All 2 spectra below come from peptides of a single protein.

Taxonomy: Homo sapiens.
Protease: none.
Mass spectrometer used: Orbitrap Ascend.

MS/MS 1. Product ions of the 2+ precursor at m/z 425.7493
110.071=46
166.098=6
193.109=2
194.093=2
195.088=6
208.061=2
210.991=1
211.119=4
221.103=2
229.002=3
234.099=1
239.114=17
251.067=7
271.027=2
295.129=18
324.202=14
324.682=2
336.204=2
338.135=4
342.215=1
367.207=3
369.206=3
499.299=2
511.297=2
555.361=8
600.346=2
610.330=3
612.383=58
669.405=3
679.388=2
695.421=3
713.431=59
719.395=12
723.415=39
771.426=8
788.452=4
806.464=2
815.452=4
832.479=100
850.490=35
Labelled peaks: 110.071 Imm-H; 211.119 a2; 221.103 b2-H2O; 239.114 b2; 324.682 b6 2+; 342.215 y3-NH3; 555.361 y5; 612.383 y6; 695.421 y7-H2O; 713.431 y7; 719.395 b7; 850.490 precursor
Shortlist:
  HTGPVRAL - 99%

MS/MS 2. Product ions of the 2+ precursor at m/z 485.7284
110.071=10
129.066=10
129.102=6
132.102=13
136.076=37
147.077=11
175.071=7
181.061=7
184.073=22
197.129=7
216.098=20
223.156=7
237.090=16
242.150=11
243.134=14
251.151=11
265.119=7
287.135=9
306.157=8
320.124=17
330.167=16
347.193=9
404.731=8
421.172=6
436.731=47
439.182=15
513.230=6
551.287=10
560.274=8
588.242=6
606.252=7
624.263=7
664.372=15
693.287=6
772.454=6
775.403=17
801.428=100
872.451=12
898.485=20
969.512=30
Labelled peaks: 132.102 y1; 136.076 Imm-Y; 147.077 a2; 175.071 b2; 242.150 y2-H2O; 243.134 y2-NH3; 287.135 TGQ internal; 320.124 b3-H2O; 330.167 y3-NH3; 347.193 y3; 421.172 b4-H2O; 439.182 b4; 606.252 b6-H2O; 624.263 b6; 693.287 b7-H2O
Shortlist:
  SSYTGQSQL - 99%

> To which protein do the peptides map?
Protein transport protein Sec31A (SEC31A, O94979).

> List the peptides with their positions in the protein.
HTGPVRAL (121-128), SSYTGQSQL (917-925).

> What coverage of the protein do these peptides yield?
Covered: 17 of 1220 residues = 1%.